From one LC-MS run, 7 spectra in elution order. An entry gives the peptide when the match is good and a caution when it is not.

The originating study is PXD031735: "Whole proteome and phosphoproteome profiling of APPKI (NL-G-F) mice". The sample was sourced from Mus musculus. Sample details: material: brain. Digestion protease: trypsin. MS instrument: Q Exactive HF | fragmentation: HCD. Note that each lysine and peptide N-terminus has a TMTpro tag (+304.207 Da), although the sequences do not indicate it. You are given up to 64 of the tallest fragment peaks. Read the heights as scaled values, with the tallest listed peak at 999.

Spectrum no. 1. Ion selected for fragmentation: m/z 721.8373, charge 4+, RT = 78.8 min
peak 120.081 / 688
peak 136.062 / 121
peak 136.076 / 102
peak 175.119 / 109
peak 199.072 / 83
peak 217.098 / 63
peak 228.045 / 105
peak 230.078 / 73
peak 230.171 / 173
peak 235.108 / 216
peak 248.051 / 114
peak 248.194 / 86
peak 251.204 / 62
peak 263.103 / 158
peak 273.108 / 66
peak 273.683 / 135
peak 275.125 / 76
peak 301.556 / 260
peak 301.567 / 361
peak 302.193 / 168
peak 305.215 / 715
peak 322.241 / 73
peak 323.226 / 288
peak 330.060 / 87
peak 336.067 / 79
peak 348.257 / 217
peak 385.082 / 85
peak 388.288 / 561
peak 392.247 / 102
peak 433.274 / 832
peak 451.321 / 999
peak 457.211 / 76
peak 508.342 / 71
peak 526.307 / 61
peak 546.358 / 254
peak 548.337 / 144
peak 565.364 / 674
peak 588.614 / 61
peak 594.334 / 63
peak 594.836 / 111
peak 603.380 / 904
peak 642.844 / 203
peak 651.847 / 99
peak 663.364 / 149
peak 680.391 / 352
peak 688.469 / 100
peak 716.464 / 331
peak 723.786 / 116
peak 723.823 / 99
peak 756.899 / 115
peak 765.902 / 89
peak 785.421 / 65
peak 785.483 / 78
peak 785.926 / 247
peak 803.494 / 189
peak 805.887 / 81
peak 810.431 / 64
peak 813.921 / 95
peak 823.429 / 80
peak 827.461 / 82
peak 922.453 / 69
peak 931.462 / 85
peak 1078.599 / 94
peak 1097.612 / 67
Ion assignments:
  451.321 y1
  565.364 y2
  680.391 y3
  827.461 y4
  433.274 b1
  546.358 b2
  603.380 b3
  716.464 b4
  803.494 b5
  548.337 y2-NH3
  663.364 y3-NH3
  810.431 y4-NH3
  785.483 b5-H2O
  688.469 a4
  230.078 internal DN
  235.108 internal DF-CO
  263.103 internal DF
  275.125 internal HH
  120.081 immonium F
  305.215 whole tag
Hits:
1. QLGLSS(ph)S(ph)HHSLDNTDFDNK picked at isotope +1 (0.30)
2. QLGLSSS(ph)HHS(ph)LDNTDFDNK picked at isotope +1 (0.25)
3. QLGLSS(ph)SHHS(ph)LDNTDFDNK picked at isotope +1 (0.20)
4. QLGLSSSHHS(ph)LDNT(ph)DFDNK picked at isotope +1 (0.10)
Localization is not certain.
Protein match: Protein unc-79 homolog (Unc79, Q0KK59) | Protein positions: 472-490

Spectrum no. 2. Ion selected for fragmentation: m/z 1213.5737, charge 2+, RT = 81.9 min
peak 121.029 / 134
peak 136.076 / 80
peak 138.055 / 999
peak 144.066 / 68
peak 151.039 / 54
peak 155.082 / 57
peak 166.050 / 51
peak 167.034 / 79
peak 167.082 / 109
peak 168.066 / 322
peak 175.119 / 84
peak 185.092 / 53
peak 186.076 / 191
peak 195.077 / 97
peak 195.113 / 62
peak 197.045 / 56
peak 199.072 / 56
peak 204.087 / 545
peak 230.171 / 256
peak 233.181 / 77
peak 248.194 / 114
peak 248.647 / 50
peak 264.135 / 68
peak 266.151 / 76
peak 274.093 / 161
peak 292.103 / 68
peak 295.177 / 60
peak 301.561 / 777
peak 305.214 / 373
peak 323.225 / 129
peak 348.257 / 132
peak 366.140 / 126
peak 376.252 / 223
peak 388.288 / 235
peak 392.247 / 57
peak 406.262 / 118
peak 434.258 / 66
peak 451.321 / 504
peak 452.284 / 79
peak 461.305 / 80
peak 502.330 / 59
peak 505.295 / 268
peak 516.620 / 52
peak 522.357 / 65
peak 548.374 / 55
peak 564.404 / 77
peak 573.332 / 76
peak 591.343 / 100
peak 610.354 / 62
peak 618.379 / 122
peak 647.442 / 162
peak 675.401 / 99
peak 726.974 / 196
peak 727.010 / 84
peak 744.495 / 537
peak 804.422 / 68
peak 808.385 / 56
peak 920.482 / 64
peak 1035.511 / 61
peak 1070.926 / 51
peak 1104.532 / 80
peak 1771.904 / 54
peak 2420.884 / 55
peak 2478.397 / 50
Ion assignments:
  451.321 y1
  647.442 y3
  744.495 y4
  376.252 b1
  505.295 b2
  618.379 b3
  675.401 b4
  920.482 b6
  1035.511 b7
  1104.532 b8-H3PO4
  348.257 a1
  305.214 whole tag
Hits:
1. AELGMNDS(ph)PSQS(ph)PPVK picked at isotope +1 (0.70)
2. AELGMNDS(ph)PS(ph)QSPPVK picked at isotope +1 (0.20)
3. AELGMNDSPS(ph)QS(ph)PPVK picked at isotope +1 (0.10)
Localization is not certain.

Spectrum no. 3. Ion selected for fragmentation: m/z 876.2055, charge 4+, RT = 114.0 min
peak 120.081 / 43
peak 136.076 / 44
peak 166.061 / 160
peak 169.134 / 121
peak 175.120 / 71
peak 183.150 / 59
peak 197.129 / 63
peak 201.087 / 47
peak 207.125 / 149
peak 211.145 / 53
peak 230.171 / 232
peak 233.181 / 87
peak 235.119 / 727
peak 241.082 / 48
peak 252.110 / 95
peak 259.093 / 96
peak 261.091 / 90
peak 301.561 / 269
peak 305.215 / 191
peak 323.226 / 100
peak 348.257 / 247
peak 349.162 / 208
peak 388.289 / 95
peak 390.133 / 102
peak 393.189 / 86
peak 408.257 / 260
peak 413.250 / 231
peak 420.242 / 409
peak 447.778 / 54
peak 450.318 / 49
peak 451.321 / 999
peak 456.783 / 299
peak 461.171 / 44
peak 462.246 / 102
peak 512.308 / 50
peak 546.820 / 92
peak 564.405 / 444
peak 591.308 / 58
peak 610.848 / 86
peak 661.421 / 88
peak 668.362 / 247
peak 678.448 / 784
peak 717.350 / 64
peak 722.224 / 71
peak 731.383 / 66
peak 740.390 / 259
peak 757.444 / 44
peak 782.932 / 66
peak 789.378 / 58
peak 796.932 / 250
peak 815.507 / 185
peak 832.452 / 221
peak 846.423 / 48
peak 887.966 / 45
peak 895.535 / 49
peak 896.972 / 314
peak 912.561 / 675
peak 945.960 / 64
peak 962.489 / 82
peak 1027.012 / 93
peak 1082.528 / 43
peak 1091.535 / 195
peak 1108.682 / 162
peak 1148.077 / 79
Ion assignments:
  451.321 y1
  564.405 y2
  678.448 y3
  815.507 y4
  408.257 y4^2
  912.561 y5
  456.783 y5^2
  1108.682 y7
  420.242 b1
  591.308 b3
  512.308 b4^2
  717.350 b7^2
  789.378 b9^2
  945.960 b12^2
  661.421 y3-NH3
  895.535 y5-NH3
  546.820 b5-H3PO4^2
  610.848 b6-H3PO4^2
  668.362 b7-H3PO4^2
  740.390 b9-H3PO4^2
  796.932 b10-H3PO4^2
  832.452 b11-H3PO4^2
  896.972 b12-H3PO4^2
  962.489 b13-H3PO4^2
  1027.012 b14-H3PO4^2
  1091.535 b15-H3PO4^2
  1148.077 b16-H3PO4^2
  169.134 internal PV-CO
  183.150 internal LP-CO
  197.129 internal PV
  201.087 internal AE
  207.125 internal PH-CO
  211.145 internal LP
  235.119 internal PH
  241.082 internal EE-H2O
  252.110 internal HN
  259.093 internal EE
  261.091 internal EM
  349.162 internal PHN
  390.133 internal EME
  461.171 internal AEME
  462.246 internal PHNI
  305.215 whole tag
Hits:
1. DGNKS(ph)QDSGIAEMEELPVPHNIK picked at isotope +1 (0.99)
Modifications: phosphorylation on S5 | Theoretical neutral mass: 3499.7840 Da | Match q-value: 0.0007 | Protein match: Phytanoyl-CoA hydroxylase-interacting protein-like (Phyhipl, Q8BGT8) | Protein positions: 34-56

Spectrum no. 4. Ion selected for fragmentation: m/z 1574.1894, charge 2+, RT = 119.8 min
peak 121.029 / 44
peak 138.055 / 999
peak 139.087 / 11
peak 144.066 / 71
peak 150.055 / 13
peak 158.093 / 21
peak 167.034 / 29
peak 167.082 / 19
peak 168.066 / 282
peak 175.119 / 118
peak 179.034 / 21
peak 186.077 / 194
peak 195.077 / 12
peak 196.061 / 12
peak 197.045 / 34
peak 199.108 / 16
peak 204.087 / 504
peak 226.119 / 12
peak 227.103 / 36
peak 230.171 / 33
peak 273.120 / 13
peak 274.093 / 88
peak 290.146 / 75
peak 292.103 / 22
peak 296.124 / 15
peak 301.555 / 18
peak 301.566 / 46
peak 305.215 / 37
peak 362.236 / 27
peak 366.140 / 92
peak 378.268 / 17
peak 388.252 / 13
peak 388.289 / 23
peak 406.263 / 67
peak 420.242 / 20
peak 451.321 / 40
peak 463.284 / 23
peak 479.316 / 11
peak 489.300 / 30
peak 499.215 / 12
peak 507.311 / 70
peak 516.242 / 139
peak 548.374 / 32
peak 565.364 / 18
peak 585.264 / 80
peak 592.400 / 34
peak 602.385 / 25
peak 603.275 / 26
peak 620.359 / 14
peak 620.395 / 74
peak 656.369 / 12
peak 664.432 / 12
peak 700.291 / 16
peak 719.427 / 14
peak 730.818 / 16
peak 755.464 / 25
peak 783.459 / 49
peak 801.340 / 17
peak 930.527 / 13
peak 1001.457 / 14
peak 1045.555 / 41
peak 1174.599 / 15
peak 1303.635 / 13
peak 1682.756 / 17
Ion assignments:
  175.119 y1
  290.146 y2
  516.242 y4
  406.263 b1
  507.311 b2
  620.395 b3
  783.459 b4
  930.527 b5
  1045.555 b6
  1174.599 b7
  1303.635 b8
  158.093 y1-NH3
  273.120 y2-NH3
  499.215 y4-NH3
  585.264 y5-H3PO4
  700.291 y6-H3PO4
  801.340 y7-H3PO4
  1001.457 y9-H3PO4
  489.300 b2-H2O
  602.385 b3-H2O
  378.268 a1
  479.316 a2
  592.400 a3
  755.464 a4
  305.215 whole tag
Hits:
1. TTLYFDEEPELEM(ox)ESLTDS(ph)PEDR picked at isotope +1 (0.90)
2. TTLYFDEEPELEM(ox)ESLT(ph)DSPEDR picked at isotope +1 (0.10)
Localization is not certain.
Modifications: oxidation on M13 and phosphorylation on S19 | Theoretical neutral mass: 3145.3535 Da | Protein match: Protein piccolo (Pclo, Q9QYX7) | Protein positions: 1624-1646

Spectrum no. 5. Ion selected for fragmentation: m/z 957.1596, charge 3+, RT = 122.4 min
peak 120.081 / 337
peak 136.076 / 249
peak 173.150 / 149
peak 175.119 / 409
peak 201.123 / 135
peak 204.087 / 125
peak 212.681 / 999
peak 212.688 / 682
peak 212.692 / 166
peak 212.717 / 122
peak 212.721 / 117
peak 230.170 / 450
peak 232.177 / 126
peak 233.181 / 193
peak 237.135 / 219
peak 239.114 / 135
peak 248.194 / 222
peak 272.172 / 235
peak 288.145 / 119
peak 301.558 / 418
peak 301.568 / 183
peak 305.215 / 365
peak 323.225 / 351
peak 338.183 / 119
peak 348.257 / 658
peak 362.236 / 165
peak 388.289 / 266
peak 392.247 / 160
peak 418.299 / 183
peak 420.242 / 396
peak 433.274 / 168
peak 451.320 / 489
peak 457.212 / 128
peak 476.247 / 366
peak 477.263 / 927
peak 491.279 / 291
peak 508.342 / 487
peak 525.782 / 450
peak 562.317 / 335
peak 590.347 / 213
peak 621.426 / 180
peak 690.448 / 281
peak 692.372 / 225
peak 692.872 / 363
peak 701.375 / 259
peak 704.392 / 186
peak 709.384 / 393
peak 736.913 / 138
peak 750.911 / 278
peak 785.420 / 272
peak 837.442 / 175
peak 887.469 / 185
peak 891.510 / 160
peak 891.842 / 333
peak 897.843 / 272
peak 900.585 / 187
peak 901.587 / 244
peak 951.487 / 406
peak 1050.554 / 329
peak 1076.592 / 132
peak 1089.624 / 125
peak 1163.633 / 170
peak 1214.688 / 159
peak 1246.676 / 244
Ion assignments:
  451.320 y1
  508.342 y2
  621.426 y3
  362.236 b1
  477.263 b2
  590.347 b3
  704.392 b5
  1076.592 b9
  690.448 y4-H3PO4
  900.585 y6-H3PO4
  305.215 whole tag
  901.587 y6-H3PO4 iso1
Hits:
1. GDIGGLTSALDNQRS(ph)PLS(ph)LGK picked at isotope +2 (0.75)
2. GDIGGLT(ph)SALDNQRSPLS(ph)LGK picked at isotope +2 (0.10)
3. GDIGGLTS(ph)ALDNQRSPLS(ph)LGK picked at isotope +2 (0.05)
Localization is not certain.
Protein match: Voltage-dependent R-type calcium channel subunit alpha-1E (Cacna1e, Q61290) | Protein positions: 859-879

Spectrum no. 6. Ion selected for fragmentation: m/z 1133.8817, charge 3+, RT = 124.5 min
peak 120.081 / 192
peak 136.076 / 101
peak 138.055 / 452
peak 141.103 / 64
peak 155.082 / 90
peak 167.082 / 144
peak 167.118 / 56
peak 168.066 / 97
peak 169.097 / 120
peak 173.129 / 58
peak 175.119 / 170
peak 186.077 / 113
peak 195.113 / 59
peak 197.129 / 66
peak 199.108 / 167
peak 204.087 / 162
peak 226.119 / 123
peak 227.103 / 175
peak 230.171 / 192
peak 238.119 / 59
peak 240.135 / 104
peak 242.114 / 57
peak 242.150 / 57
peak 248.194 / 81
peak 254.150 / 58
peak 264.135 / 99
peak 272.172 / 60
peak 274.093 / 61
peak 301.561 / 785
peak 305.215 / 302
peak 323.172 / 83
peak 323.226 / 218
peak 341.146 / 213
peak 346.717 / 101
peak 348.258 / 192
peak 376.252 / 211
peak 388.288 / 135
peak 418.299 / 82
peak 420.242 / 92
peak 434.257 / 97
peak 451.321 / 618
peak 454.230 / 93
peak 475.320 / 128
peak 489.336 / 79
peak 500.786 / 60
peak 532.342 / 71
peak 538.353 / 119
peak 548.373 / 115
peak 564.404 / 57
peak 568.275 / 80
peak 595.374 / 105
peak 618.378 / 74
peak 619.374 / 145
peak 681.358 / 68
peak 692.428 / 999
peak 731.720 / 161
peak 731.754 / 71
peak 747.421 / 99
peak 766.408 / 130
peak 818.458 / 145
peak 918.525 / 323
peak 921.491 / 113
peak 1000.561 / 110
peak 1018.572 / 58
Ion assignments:
  451.321 y1
  538.353 y2
  595.374 y3
  692.428 y4
  346.717 y4^2
  918.525 y6
  376.252 b1
  475.320 b2
  532.342 b3
  619.374 b4
  766.408 b5
  348.258 a1
  242.114 internal PGS
  341.146 internal PEN
  454.230 internal PENL
  568.275 internal PENLN
  681.358 internal PENLNL
  120.081 immonium F
  305.215 whole tag
Hits:
1. AVGSM(ox)PT(ph)AGS(ph)AGSVPENLNLFPEPGSK picked at isotope +1 (0.40)
2. AVGSM(ox)PT(ph)AGSAGS(ph)VPENLNLFPEPGSK picked at isotope +1 (0.30)
3. AVGSM(ox)PTAGS(ph)AGS(ph)VPENLNLFPEPGSK picked at isotope +1 (0.15)
Localization is not certain.
Protein match: Stromal membrane-associated protein 2 (Smap2, Q7TN29) | Protein positions: 227-253

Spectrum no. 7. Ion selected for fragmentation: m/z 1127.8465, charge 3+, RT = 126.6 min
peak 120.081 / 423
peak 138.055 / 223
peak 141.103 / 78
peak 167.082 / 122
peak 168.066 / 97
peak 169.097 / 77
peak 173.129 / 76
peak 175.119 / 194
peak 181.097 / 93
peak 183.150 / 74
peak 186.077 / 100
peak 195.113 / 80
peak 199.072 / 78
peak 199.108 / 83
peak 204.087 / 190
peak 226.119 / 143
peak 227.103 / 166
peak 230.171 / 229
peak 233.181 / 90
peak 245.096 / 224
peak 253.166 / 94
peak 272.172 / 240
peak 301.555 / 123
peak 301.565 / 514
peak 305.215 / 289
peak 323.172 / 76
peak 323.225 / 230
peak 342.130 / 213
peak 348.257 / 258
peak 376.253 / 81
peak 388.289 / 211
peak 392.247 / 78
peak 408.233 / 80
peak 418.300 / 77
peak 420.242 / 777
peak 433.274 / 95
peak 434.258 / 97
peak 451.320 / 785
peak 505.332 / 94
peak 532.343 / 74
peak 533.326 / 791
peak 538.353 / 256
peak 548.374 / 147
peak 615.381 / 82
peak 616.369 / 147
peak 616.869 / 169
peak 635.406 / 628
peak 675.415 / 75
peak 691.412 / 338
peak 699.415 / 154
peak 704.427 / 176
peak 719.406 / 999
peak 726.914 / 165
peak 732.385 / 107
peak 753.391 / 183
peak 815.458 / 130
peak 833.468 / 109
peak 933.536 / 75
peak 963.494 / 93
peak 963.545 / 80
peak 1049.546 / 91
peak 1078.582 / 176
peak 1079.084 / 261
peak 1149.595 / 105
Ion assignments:
  451.320 y1
  538.353 y2
  635.406 y3
  420.242 b1
  533.326 b2
  719.406 b3
  963.494 b5
  1149.595 b7
  704.427 y4-H3PO4
  833.468 y5-H3PO4
  1049.546 y7-H3PO4
  392.247 a1
  505.332 a2
  691.412 a3
  199.108 internal PE-CO
  227.103 internal PE
  245.096 internal PM(ox)
  342.130 internal PED
  120.081 immonium F
  305.215 whole tag
Hits:
1. DLWPM(ox)VSPEDTQSLS(ph)FSEES(ph)PSK picked at isotope +1 (0.35)
2. DLWPM(ox)VS(ph)PEDTQSLSFSEES(ph)PSK picked at isotope +1 (0.20)
3. DLWPM(ox)VSPEDTQS(ph)LSFSEES(ph)PSK picked at isotope +1 (0.20)
4. DLWPM(ox)VSPEDT(ph)QSLSFSEES(ph)PSK picked at isotope +1 (0.15)
Localization is not certain.
Protein match: Microtubule-associated protein 1A (Map1a, Q9QYR6) | Protein positions: 1171-1193